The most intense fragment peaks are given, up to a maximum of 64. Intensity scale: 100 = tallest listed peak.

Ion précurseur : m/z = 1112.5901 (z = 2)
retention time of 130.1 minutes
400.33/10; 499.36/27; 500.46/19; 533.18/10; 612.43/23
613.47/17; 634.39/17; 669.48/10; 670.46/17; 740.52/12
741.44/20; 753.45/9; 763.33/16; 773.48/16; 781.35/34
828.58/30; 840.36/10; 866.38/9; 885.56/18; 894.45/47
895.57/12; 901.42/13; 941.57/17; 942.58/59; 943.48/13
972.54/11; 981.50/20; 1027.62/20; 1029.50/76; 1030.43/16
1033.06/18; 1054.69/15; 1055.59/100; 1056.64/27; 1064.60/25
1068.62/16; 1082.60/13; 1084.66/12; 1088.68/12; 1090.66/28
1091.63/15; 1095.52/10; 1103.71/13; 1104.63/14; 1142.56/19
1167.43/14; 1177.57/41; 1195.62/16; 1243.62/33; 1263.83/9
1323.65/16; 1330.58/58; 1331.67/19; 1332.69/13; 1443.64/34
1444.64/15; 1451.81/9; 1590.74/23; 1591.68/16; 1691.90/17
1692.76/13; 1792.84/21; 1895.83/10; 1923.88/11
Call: [+229.1629]-AMTTFLSTLGAQC[+125.0477]VIASR [confident]
Formula: C94[13C]4H163N24[15N]O29S2; Theoretical neutral mass: 2223.1595 Da; Error: +2.8 ppm; Matched intensity: 53%; Bonds covered: 12 of 17; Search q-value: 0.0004; From protein: 2,4-dienoyl-CoA reductase [(3E)-enoyl-CoA-producing], mitochondrial (Decr1, Q9CQ62); Neutral mass: 2223.166 Da; Stretches of unproven order: C13-R18
Peak annotations:
400.33/10 = none; 499.36/27 = none; 500.46/19 = none; 533.18/10 = b3; 612.43/23 = none
613.47/17 = none; 634.39/17 = b4; 669.48/10 = none; 670.46/17 = none; 740.52/12 = none
741.44/20 = none; 753.45/9 = a5; 763.33/16 = b5-H2O; 773.48/16 = y6; 781.35/34 = b5
828.58/30 = none; 840.36/10 = none; 866.38/9 = a6; 885.56/18 = none; 894.45/47 = b6
895.57/12 = b6 13C; 901.42/13 = y7; 941.57/17 = none; 942.58/59 = none; 943.48/13 = none
972.54/11 = y8; 981.50/20 = b7; 1027.62/20 = none; 1029.50/76 = y9; 1030.43/16 = y9 13C
1033.06/18 = none; 1054.69/15 = none; 1055.59/100 = none; 1056.64/27 = none; 1064.60/25 = b8-H2O
1068.62/16 = none; 1082.60/13 = b8; 1084.66/12 = none; 1088.68/12 = none; 1090.66/28 = none
1091.63/15 = none; 1095.52/10 = none; 1103.71/13 = p-H2O^2+; 1104.63/14 = none; 1142.56/19 = y10
1167.43/14 = none; 1177.57/41 = b9-H2O; 1195.62/16 = b9; 1243.62/33 = y11; 1263.83/9 = none
1323.65/16 = b11; 1330.58/58 = y12; 1331.67/19 = y12 13C; 1332.69/13 = none; 1443.64/34 = y13
1444.64/15 = y13 13C; 1451.81/9 = b12; 1590.74/23 = y14; 1591.68/16 = y14 13C; 1691.90/17 = y15
1692.76/13 = y15 13C; 1792.84/21 = y16; 1895.83/10 = none; 1923.88/11 = y17

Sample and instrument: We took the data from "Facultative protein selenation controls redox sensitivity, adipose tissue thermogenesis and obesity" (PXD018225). The sample was obtained from Mus musculus. Protein digestion was performed with trypsin. MS instrument: LTQ Orbitrap Velos | fragmentation: CID. Fragment tolerance: 0.5 m/z.